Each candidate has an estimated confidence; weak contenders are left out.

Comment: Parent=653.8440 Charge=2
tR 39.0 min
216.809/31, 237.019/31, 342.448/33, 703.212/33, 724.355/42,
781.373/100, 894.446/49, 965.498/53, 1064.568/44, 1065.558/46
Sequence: ELVALGMLMSSR
Match confidence: 90%
Other contenders: none close
Mods: none; Calculated mass: 1305.6785 Da; Matched intensity: 52%; Backbone bonds with an ion: 4 of 11; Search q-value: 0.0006; Source protein: D-3-phosphoglycerate dehydrogenase (CPZ25_016590, A0A4P9CDB3); Neutral mass: 1305.673 Da
Matched peaks:
216.809/31 [unknown], 237.019/31 [unknown], 342.448/33 [unknown], 703.212/33 [unknown], 724.355/42 [y6],
781.373/100 [y7], 894.446/49 [unknown], 965.498/53 [y9], 1064.568/44 [y10], 1065.558/46 [unknown]

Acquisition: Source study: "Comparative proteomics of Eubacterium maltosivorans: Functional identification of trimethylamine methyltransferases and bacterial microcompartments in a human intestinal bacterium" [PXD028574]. organism=Eubacterium maltosivorans. Eubacterium maltosivorans, a human gut bacterium, was grown on different quaternary amines (carnitine, choline, betaine) and a further condition to identify proteins such as trimethylamine methyltransferases and bacterial microcompartment proteins involved in their degradation. Each condition was done in two biological replicates and analysed by shotgun proteomics. Sample conditions: material: cells; medium: basal medium with 2.5 g/L peptone and 2.5 g/L yeast extract; treatment: carnitine; dose: 20 mM; time: late exponential phase. Proteins were cut into peptides with trypsin. Spectra were acquired by HCD fragmentation; the instrument was Orbitrap Exploris 480.